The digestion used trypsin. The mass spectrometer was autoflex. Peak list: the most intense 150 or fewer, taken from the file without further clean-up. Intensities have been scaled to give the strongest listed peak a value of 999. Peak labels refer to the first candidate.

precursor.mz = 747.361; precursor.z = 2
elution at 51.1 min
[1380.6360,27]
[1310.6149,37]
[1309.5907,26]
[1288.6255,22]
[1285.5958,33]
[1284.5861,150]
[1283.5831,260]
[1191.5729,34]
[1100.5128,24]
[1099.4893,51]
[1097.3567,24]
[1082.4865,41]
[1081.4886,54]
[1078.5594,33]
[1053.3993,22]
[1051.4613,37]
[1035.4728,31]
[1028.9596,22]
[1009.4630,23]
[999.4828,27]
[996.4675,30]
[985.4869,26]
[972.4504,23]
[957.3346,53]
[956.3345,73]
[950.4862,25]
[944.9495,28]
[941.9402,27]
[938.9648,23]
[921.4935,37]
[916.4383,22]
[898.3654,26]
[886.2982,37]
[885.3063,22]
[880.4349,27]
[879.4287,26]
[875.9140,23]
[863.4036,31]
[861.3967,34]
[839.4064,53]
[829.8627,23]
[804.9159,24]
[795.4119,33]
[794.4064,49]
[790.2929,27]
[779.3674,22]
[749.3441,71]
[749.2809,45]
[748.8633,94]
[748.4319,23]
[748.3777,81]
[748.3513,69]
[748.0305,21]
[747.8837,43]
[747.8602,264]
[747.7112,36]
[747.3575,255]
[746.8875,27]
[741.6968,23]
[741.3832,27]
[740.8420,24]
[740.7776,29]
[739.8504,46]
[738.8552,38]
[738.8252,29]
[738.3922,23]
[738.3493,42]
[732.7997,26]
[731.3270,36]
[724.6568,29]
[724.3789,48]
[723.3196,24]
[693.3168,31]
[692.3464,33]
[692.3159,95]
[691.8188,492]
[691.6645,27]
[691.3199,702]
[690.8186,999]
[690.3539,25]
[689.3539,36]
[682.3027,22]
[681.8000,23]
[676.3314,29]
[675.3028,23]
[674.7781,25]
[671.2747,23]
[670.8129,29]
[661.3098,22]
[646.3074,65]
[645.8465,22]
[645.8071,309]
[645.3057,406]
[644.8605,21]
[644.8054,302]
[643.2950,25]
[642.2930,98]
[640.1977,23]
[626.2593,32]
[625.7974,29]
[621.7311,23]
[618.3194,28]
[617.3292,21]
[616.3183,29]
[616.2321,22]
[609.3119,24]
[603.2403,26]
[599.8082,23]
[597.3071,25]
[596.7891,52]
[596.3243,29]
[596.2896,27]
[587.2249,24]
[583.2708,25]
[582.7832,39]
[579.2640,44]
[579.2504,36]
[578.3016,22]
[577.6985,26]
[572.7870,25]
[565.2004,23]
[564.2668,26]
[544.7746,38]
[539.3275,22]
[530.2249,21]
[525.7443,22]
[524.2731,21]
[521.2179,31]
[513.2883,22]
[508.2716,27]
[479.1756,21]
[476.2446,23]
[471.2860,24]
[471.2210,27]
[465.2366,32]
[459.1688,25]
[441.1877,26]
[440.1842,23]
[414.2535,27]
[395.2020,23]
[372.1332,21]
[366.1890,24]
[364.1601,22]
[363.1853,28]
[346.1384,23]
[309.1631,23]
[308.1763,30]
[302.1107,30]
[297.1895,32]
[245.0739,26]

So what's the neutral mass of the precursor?
Result 1492.707 Da; calc: (m/z − 1.00728) × 2.

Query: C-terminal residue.
Lysine [K].

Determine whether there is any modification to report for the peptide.
No.

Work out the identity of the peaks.
y12++ = 690.8186, y12++ M+1 = 691.3199, y12++ M+2 = 691.8188, parent++ M+1 = 747.8602, y11 = 1283.5831, parent++ = 747.3575, y11 M+1 = 1284.5861, y11++ = 642.2930, y12++ M+3 = 692.3159, y9-H2O = 1081.4886, y7 = 839.4064, y9 = 1099.4893, y5 = 579.2640, parent-H2O++ = 738.3493, y9-H2O M+1 = 1082.4865, parent-H2O++ M+1 = 738.8552, y6 = 692.3464, y11 M+2 = 1285.5958, y3 = 363.1853, y12 = 1380.6360, b5 = 524.2731

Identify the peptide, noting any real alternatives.
IPPSEMFLSETDK
Assignment confidence: very high

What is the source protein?
Cysteine--tRNA ligase, cytoplasmic (CARS1, P49589), residues 685 to 697.

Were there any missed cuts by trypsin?
Missed cleavages: none.

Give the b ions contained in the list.
b5.

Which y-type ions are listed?
y3, y5, y6, y7, y9, y11 and y12.